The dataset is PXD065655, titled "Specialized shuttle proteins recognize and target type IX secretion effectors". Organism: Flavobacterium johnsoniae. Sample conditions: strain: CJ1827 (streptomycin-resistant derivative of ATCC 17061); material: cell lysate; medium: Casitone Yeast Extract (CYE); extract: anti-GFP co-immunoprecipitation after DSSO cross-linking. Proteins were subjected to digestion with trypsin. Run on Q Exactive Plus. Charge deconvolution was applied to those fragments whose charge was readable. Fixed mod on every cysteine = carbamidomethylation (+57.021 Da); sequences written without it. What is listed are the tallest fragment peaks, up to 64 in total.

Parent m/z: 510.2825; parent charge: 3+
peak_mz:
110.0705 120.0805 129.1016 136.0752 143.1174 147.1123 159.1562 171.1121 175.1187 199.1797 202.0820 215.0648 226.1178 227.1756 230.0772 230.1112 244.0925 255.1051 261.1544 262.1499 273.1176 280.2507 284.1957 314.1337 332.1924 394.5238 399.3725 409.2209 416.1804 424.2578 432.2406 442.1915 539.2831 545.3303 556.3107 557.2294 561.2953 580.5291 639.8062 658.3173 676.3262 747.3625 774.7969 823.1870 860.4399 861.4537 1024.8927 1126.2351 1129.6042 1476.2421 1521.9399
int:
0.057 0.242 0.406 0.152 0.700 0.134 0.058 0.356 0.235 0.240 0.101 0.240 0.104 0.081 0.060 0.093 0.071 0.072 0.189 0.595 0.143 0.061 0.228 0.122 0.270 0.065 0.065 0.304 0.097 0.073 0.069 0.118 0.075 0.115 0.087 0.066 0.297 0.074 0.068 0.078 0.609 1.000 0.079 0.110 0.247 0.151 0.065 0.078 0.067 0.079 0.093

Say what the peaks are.
y1 +K (147.1123) | y2 +N (261.1544) | y3 +A (332.1924) | y5 +TQ (561.2953) | y6 +D (676.3262) | y7 +A (747.3625) | y8 +I (860.4399) | b2 +GL (171.1121) | b3 +L (284.1957) | y1-18 (129.1016) | y6-18 (658.3173) | a2 (143.1174) | int. LL-28 (199.1797) | int. NS (202.0820) | int. LL (227.1756) | int. TQ (230.1112) | int. NSA (273.1176)

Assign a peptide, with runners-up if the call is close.
GLLINSAIADTQANK, probability 0.99

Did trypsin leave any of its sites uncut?
No missed cleavages.

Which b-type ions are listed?
b2 and b3.